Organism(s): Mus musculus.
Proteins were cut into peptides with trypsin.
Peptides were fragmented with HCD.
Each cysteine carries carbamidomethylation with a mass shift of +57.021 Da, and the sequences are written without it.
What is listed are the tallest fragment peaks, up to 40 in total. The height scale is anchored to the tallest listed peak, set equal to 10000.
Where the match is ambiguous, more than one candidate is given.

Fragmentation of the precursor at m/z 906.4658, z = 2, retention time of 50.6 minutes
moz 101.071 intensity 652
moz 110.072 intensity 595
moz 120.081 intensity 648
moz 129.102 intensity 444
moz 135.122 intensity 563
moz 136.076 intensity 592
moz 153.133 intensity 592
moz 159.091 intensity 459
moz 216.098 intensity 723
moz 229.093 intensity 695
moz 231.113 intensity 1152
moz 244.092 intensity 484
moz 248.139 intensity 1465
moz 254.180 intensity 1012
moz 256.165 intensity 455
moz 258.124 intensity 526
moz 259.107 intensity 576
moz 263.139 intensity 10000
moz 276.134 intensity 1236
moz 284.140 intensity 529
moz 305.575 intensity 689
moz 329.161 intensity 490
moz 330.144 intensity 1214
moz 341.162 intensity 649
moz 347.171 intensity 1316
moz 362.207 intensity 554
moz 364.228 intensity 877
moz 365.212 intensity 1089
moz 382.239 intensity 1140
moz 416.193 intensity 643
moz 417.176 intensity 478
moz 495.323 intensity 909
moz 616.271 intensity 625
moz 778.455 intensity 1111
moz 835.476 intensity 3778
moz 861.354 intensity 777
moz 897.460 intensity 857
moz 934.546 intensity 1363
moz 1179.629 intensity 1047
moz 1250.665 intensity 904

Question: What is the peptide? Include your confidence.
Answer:
- QFASQANMVGPWIQTK(+6)	firm

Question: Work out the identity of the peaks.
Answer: 153.13 y1; 254.18 y2; 382.24 y3; 495.32 y4; 778.46 y6; 835.48 y7; 934.55 y8; 1179.63 y10; 1250.67 y11; 276.13 b2; 347.17 b3; 135.12 y1-H2O; 364.23 y3-H2O; 365.21 y3-NH3; 258.12 b2-H2O; 259.11 b2-NH3; 329.16 b3-H2O; 330.14 b3-NH3; 416.19 b4-H2O; 417.18 b4-NH3; 616.27 b6-NH3; 861.35 b8-NH3; 101.07 a1; 248.14 a2; 897.46 precursor-H2O++; 216.10 internal SQ; 284.14 internal PW; 341.16 internal GPW; 120.08 imm(F); 159.09 imm(W)

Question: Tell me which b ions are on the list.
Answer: b2 and b3.